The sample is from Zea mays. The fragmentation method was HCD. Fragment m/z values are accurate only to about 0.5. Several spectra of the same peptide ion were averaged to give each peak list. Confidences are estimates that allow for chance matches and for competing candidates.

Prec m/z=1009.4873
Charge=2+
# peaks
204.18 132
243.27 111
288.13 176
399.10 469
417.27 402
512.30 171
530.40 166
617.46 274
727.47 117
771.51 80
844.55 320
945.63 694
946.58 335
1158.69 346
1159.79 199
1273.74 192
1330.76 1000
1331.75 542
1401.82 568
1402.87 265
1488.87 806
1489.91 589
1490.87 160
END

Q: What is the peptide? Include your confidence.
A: {"EGDDISAGDNVTVQVTLER": "fairly confident, 95%"}

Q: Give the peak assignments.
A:
1330.76: y12
1488.87: y14
945.63: y8
1489.91: y14 13C
1401.82: y13
1331.75: y12 13C
399.10: b4-18
417.27: y3 or b4
1158.69: y10
946.58: y8 13C
844.55: y7
617.46: y5
1402.87: y13 13C
1159.79: y10 13C
1273.74: y11
512.30: b5-18
530.40: b5
727.47: y6-18 or b8-18